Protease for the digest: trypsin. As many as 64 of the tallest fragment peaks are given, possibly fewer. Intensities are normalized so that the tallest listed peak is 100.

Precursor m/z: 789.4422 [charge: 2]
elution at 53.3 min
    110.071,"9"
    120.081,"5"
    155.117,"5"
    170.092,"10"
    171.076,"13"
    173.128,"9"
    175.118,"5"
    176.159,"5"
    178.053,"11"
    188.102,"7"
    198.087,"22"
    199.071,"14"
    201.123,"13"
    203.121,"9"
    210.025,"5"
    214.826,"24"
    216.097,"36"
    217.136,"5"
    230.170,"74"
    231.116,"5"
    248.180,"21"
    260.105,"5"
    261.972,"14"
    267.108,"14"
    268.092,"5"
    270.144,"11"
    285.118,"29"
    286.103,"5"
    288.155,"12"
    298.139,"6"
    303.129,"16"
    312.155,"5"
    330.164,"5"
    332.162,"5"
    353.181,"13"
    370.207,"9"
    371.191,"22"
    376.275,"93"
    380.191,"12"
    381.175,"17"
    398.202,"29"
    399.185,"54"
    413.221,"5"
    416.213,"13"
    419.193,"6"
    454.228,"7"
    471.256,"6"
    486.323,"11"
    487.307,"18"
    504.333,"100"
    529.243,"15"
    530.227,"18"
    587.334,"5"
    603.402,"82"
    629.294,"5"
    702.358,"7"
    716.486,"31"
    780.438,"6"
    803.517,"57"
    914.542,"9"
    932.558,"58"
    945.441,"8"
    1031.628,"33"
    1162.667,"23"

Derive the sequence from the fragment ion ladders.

Precursor at m/z 789.4422 and 2+, hence neutral mass 1576.870 Da.

Reading from the C-terminal end, the y series starts at water plus a proton (19.018):
y1 376.275: +357.257 = K(+229.16)
y2 504.333: +128.058 = Q
y3 603.402: +99.069 = V
y4 716.486: +113.084 = L/I
y5 803.517: +87.031 = S
y6 932.558: +129.041 = E
y7 1031.628: +99.070 = V
y8 1162.667: +131.039 = M
From the last y ion to the intact peptide (MH+): 415.21 = a stretch that the mass alone does not identify

Stepping through the b ions from the N-terminus, beginning from a proton (1.007):
b2 216.097: +215.090 = a gap that may be N + T, or Q + S (this step gives no order)
b3 303.129: +87.032 = S
b4 416.213: +113.084 = L/I

Sequence with mass gaps: (215.090 Da)SLMVESLVQK[TMT6plex]. L stands for leucine or isoleucine, which have the same mass.

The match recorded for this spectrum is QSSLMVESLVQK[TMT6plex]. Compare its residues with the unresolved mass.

215.090 Da is QS, whose residues add up to 215.091.
Peptide mass: 1576.870 Da (calculated).

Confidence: 99%
Identified fragments: {"y1": 376.275, "y2": 504.333, "y3": 603.402, "y4": 716.486, "y5": 803.517, "y6": 932.558, "y7": 1031.628, "y8": 1162.667, "b2": 216.097, "b3": 303.129, "b4": 416.213, "y2-18": 486.323, "y2-17": 487.307, "y6-18": 914.542, "b2-18": 198.087, "b2-17": 199.071, "b3-18": 285.118, "b3-17": 286.103, "b4-18": 398.202, "b4-17": 399.185, "b5-18": 529.243, "b5-17": 530.227, "b6-17": 629.294, "a2": 188.102, "precursor-18(2+)": 780.438, "int(SL-28)": 173.128, "int(SL)": 201.123, "int(MV-28)": 203.121, "int(MV)": 231.116, "int(SSL-18)": 270.144, "int(SSL)": 288.155, "int(ESL-18)": 312.155, "int(ESL)": 330.164, "int(SLM)": 332.162, "int(SSLM)": 419.193, "tag ion": 230.170}